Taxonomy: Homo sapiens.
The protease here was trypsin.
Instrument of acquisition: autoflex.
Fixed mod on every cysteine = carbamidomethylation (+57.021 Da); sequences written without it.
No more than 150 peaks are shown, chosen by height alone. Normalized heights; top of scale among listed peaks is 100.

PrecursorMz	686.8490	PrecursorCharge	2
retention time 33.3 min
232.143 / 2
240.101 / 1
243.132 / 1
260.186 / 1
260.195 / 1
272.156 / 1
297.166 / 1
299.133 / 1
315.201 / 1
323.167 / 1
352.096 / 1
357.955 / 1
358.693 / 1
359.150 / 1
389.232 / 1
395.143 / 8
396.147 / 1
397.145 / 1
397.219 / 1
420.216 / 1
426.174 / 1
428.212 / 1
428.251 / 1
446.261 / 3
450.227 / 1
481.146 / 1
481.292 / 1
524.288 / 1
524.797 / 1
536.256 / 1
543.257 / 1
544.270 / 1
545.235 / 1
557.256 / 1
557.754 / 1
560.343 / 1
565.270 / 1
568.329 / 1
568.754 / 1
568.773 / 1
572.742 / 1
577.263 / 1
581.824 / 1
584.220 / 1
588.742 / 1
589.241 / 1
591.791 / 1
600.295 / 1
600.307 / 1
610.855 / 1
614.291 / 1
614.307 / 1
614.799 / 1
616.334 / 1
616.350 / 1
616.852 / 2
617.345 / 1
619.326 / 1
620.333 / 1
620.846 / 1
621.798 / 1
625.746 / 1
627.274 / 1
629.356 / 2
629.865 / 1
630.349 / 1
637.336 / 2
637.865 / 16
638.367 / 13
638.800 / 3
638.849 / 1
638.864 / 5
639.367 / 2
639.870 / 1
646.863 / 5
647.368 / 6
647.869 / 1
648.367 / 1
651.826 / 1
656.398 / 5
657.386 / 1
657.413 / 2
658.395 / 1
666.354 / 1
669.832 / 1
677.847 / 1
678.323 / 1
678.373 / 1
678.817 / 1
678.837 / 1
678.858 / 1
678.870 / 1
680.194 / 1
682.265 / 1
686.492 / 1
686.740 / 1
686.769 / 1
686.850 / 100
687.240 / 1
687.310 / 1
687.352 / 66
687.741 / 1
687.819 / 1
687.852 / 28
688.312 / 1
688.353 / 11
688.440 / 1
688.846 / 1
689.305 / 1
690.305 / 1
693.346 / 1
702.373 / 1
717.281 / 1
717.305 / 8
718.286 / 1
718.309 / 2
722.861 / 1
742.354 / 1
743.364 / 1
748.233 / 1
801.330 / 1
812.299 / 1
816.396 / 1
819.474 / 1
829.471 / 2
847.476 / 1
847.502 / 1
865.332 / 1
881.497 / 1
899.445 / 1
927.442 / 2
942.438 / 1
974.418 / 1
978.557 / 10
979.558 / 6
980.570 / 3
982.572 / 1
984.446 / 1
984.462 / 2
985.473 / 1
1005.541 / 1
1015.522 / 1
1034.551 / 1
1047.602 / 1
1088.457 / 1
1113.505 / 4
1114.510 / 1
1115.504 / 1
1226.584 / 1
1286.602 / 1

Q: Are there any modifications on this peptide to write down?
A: Yes, namely phosphorylation on S3.

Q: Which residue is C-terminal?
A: K = lysine.

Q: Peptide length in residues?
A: Residues: 12.

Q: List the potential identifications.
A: ARS(+79.97)PPQPLGELK 98%

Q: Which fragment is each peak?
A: internal EL at 243.13, y2 at 260.20, b3-H3PO4 at 297.17, b7-H3PO4++ at 358.69, b3 at 395.14, b3 isotope at 396.15, y4-H2O at 428.25, y4 at 446.26, y10-H3PO4++ at 524.29, b10++ at 557.26, b10++ isotope at 557.75, b6-H3PO4 at 619.33, p-H3PO4++ at 637.87, p-H3PO4++ isotope at 638.37, p-H3PO4++ 2nd isotope at 638.86, p-H3PO4++ 3rd isotope at 639.37, y6 at 656.40, p-H2O++ at 677.85, p++ at 686.85, p++ isotope at 687.35, p++ 2nd isotope at 687.85, p++ 3rd isotope at 688.35, b6 at 717.31, b6 isotope at 718.31, b8-H3PO4 at 829.47, y8 at 881.50, a8 at 899.45, b8 at 927.44, y9 at 978.56, y9 isotope at 979.56, y9 2nd isotope at 980.57, b9 at 984.46, b9 isotope at 985.47, b10-H3PO4 at 1015.52, b10 at 1113.51, b10 isotope at 1114.51, b10 2nd isotope at 1115.50, b11 at 1226.58

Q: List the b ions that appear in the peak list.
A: b3, b6, b8, b9, b10 and b11.

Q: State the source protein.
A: Uncharacterized protein MISP3 (MISP3, Q96FF7), residues 89 to 100.

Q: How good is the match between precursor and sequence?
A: By calculation the m/z is 686.8529, which means an error of -5.6 ppm.

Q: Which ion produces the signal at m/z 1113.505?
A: Peak at m/z 1113.505, assigned b10: the first 10 residues (ARSPPQPLGE), charge 1+.